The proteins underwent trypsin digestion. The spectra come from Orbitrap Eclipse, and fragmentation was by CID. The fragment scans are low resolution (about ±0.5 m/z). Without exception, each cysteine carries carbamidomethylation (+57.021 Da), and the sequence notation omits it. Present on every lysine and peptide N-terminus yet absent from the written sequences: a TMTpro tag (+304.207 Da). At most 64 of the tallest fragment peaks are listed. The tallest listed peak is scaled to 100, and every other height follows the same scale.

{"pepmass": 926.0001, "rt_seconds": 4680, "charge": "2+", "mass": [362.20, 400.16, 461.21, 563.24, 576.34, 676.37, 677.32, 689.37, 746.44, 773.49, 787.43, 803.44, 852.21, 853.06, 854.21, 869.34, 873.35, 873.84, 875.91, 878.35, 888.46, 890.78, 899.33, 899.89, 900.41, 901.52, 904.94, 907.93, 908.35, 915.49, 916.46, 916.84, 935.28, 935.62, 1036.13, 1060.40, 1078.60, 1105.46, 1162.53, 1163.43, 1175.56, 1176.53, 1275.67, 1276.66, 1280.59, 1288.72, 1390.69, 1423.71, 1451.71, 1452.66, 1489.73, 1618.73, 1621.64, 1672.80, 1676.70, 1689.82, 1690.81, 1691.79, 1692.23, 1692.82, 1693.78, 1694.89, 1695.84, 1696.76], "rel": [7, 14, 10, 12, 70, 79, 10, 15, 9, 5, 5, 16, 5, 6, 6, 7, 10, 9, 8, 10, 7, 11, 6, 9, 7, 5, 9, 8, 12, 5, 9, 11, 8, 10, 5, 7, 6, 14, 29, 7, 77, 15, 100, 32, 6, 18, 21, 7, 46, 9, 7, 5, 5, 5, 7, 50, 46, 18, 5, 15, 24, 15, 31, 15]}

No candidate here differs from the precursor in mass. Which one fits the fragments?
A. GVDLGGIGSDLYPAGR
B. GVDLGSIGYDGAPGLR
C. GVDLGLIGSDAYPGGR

GVDLGGIGSDLYPAGR, choice A. Ion matches (b and y): 22 for A, 11 for B and 11 for C.

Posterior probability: 99%
Assignments:
m/z 400.16: y4
m/z 563.24: y5
m/z 676.37: y6
m/z 878.35: y8
m/z 935.28: y9
m/z 1105.46: y11
m/z 1162.53: y12
m/z 1275.67: y13
m/z 1390.69: y14
m/z 1489.73: y15
m/z 362.20: b1
m/z 461.21: b2
m/z 576.34: b3
m/z 689.37: b4
m/z 746.44: b5
m/z 803.44: b6
m/z 916.46: b7
m/z 1175.56: b10
m/z 1288.72: b11
m/z 1451.71: b12
m/z 1676.70: b15
m/z 773.49: y7-H2O
m/z 888.46: a7
m/z 1423.71: a12
m/z 916.84: parent-H2O++
m/z 677.32: y6 isotope
m/z 1163.43: y12 isotope
m/z 1176.53: b10 isotope
m/z 1276.66: y13 isotope
m/z 1452.66: b12 isotope